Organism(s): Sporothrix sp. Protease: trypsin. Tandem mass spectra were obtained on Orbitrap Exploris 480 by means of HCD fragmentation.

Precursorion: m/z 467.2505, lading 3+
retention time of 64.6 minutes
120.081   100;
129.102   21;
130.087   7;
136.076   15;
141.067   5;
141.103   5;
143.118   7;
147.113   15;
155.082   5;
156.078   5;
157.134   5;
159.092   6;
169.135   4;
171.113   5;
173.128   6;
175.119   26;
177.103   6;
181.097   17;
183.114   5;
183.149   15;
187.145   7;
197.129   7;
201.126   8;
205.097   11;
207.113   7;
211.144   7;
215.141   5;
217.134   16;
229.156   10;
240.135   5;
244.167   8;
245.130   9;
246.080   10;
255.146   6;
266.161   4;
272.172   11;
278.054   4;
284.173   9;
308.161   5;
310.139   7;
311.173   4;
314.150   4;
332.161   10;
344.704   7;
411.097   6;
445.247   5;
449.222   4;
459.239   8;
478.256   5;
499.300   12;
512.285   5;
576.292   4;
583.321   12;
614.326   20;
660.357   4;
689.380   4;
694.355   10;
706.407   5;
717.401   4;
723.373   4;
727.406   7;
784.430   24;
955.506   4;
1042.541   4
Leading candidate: IPFSPFQAEVHK
Confidence: very strong
Modifications: none; Theoretical neutral mass: 1398.7296 Da; Error: +0.1 ppm; Share of listed intensity explained: 39%; Cleavages seen: 7 of 11; Protein match: Sphinganine kinase lcb4 (LCB4, A0ABP0CCZ7); Position in protein: 575-586
Peak labels: imm. F = 120.081; y1-H2O = 129.102; y1-NH3 = 130.087; y1 = 147.113; a2 = 183.149; b2 = 211.144; y2-H2O = 266.161; y2 = 284.173; internal PFS-H2O = 314.150; internal PFS = 332.161; b4 = 445.247; y8 2+ = 478.256; y4 = 512.285; y5 = 583.321; y6-NH3 = 694.355; y8 = 955.506; y9 = 1042.541